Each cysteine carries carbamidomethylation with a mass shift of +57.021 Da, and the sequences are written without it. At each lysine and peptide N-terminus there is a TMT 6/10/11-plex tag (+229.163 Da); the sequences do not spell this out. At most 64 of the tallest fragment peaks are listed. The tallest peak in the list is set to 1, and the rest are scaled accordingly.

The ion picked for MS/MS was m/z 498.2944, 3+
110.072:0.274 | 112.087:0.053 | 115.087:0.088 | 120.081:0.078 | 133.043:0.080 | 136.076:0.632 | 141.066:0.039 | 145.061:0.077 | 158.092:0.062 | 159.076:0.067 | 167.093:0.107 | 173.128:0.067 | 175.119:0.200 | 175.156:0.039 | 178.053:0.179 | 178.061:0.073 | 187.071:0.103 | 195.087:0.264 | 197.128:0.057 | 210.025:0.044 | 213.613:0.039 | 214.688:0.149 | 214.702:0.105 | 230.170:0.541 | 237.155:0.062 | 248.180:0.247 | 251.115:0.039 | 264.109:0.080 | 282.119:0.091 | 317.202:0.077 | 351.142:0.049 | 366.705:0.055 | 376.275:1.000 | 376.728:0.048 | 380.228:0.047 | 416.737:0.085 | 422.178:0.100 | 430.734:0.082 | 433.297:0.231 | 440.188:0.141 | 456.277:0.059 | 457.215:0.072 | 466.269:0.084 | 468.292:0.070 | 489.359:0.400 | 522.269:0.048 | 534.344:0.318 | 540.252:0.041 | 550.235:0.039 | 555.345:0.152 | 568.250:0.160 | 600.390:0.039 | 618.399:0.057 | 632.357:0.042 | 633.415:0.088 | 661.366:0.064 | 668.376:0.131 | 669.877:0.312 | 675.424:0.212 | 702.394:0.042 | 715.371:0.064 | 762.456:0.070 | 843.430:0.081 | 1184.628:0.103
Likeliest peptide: SRVCQVTGK 0.99
PTMs: only the fixed ones
Calculated mass: 1491.8597 Da
Precursor error: +1.1 ppm
Residues whose order the peaks leave open: V3-C4
Peak identities: 376.28 is y1; 230.17 is intact tag; 534.34 is y3; 433.30 is y2; 555.35 is b3-NH3; 633.42 is y4; 430.73 is b5^2; 843.43 is b5-NH3; 133.04 is imm(C(cam)); 317.20 is b1; 715.37 is b4-NH3; 237.16 is b2^2; 456.28 is b2-NH3; 366.71 is b4^2; 112.09 is imm(R-NH3)

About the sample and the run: Cleavage enzyme: trypsin.